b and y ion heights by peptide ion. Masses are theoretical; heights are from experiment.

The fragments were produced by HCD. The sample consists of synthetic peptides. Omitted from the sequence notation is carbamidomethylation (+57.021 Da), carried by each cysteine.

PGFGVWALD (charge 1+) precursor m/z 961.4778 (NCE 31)
155.081		12 b2
247.129		9 y2
302.150		28 b3
359.171		91 b4
458.240		100 b5
504.245		12 y4
644.319		48 b6
715.356		74 b7
828.440		23 b8

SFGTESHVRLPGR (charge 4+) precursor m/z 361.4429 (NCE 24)
175.119		4 y1
235.108		7 b2
278.840		2 y7^3+
299.693		4 y5^2+
307.851		3 y8^3+
329.193		5 y3
349.227		9 y6^2+
350.865		3 y9^3+
384.548		20 y10^3+
403.555		46 y11^3+
417.756		13 y7^2+
442.277		2 y4
452.577		4 y12^3+
461.272		59 y8^2+
525.794		100 y9^2+
576.318		15 y10^2+
604.828		25 y11^2+

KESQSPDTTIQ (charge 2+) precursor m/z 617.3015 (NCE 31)
147.076		100 y1
258.145		3 b2
260.160		25 y2
345.177		2 b3
361.208		2 y3
437.201		3 b8^2+
473.235		4 b4
487.725		2 b9^2+
560.267		13 b5
657.320		2 b6
674.336		20 y6
761.368		4 y7
772.347		8 b7
873.395		6 b8
974.443		43 b9
1087.527		33 b10

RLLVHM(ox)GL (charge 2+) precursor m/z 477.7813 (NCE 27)
132.102		3 y1
189.123		3 y2
270.192		2 b2
310.206		67 b5^2+
336.159		40 y3
383.277		9 b3
383.723		100 b6^2+
412.234		51 b7^2+
473.218		26 y4
482.345		49 b4
572.286		5 y5
619.404		73 b5
685.370		1 y6
766.439		1 b6
798.454		2 y7

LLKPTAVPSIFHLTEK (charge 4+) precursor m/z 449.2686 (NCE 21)
147.113		2 y1
227.175		3 b2
312.708		4 b6^2+
357.866		58 y9^3+
362.242		7 b7^2+
377.203		2 y3
387.711		1 y6^2+
390.889		2 y10^3+
444.253		2 y7^2+
480.601		1 y13^3+
487.769		6 y8^2+
490.287		1 y4
523.300		7 y14^3+
536.295		100 y9^2+
560.994		3 y15^3+
585.830		2 y10^2+
624.408		27 b6
627.346		2 y5
720.398		3 y13^2+
723.476		5 b7
774.414		2 y6
887.499		1 y7
974.531		1 y8

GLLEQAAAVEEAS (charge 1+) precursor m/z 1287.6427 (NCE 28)
171.113		3 b2
284.197		11 b3
306.130		2 y3
413.239		16 b4
435.172		4 y4
534.241		2 y5
541.298		13 b5
605.278		3 y6
612.335		44 b6
676.315		5 y7
683.372		67 b7
747.352		4 y8
754.409		100 b8
853.478		69 b9
875.411		3 y9
982.520		22 b10
1111.563		17 b11
1182.600		9 b12

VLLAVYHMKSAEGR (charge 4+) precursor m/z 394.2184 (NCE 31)
175.119		5 y1
213.160		14 b2
232.140		20 y2
305.820		3 y8^3+
324.177		1 y6^2+
360.175		4 y9^3+
361.183		5 y3
389.697		3 y7^2+
393.198		3 y10^3+
416.877		3 y11^3+
432.220		7 y4
454.571		1 y12^3+
458.227		69 y8^2+
519.252		34 y5
539.759		59 y9^2+
589.293		45 y10^2+
624.811		100 y11^2+
647.347		41 y6
681.353		16 y12^2+
778.388		52 y7
915.447		18 y8
1078.510		7 y9

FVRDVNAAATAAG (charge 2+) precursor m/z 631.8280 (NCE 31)
147.076		22 y2
218.114		13 y3
247.144		2 b2
319.161		7 y4
366.195		2 b6^2+
390.198		11 y5
401.714		50 b7^2+
403.245		4 b3
437.233		100 b8^2+
472.751		43 b9^2+
523.275		43 b10^2+
558.793		7 b11^2+
594.312		6 b12^2+
617.341		9 b5
731.383		17 b6
802.421		50 b7
873.458		59 b8
944.495		63 b9
1045.542		26 b10
1116.580		13 b11

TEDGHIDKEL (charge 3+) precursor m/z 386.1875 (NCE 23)
132.102		9 y1
231.098		13 b2
261.145		2 y2
270.606		3 b5^2+
309.179		2 y5^2+
346.124		1 b3
377.708		10 y6^2+
389.239		3 y3
406.219		15 y7^2+
448.709		2 b8^2+
463.733		100 y8^2+
504.266		11 y4
528.254		62 y9^2+
540.205		3 b5
617.350		9 y5
811.431		1 y7

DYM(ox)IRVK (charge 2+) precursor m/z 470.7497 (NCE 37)
147.113		22 y1
246.181		14 y2
279.098		32 b2
331.705		14 y5^2+
348.163		3 b5^2+
402.282		46 y3
413.236		17 y6^2+
426.133		14 b3
515.366		100 y4
662.402		61 y5
695.318		8 b5